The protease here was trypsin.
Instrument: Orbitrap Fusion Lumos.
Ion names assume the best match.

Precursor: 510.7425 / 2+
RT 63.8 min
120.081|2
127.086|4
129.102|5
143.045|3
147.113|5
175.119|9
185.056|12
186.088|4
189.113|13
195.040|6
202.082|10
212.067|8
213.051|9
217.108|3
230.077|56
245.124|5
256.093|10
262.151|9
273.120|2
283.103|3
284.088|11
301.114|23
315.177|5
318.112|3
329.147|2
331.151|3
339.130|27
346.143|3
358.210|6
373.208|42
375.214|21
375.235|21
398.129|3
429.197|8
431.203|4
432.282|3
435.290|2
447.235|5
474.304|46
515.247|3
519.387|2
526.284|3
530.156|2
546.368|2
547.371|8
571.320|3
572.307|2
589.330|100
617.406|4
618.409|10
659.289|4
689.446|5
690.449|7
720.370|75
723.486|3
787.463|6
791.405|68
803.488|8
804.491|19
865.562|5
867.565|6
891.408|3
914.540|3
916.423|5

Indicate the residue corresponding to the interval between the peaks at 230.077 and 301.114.
The match is alanine (A): gap 71.037, residue mass 71.037.

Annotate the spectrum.
y1 (175.119), y2 (262.151), y3 (375.235), y4 (474.304), y5 (589.330), y6 (720.370), y7 (791.405), b2 (230.077), b3 (301.114), y2-NH3 (245.124), y3-NH3 (358.210), y5-H2O (571.320), y5-NH3 (572.307), b2-H2O (212.067), b2-NH3 (213.051), b3-H2O (283.103), b3-NH3 (284.088), b5-NH3 (530.156), a2 (202.082), a3 (273.120), int NA (186.088), int AMD (318.112), int MDV (346.143)

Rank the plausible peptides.
DNAMDVLSR, very high

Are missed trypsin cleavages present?
Missed cleavages: none.